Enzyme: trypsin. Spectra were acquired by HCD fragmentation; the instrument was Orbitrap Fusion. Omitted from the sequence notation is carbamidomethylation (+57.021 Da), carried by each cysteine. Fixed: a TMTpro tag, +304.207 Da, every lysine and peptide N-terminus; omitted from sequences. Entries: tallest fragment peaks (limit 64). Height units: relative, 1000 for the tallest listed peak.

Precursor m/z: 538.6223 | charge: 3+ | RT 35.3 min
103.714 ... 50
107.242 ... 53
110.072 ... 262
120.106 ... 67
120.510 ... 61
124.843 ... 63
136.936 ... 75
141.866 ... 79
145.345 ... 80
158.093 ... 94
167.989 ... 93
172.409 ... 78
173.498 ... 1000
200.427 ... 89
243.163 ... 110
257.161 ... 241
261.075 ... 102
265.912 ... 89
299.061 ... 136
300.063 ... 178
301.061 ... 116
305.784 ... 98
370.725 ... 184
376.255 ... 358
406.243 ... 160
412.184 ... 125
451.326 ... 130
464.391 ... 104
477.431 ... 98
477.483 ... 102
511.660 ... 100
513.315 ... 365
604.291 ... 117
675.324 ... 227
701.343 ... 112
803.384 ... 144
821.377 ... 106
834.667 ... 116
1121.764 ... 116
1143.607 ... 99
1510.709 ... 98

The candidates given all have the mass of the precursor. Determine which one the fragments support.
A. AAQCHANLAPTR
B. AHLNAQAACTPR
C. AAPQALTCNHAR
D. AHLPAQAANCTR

Answer: B
Matched b and y ions by option: 1 for A, 8 for B, 1 for C and 3 for D.

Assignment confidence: 99%
Fragment matches: immonium H 110.07; y1-NH3 158.09; b2(2+) 257.16; b4(2+) 370.73; b1 376.26; b5(2+) 406.24; b2 513.32; y5 604.29; y6 675.32; y7 803.38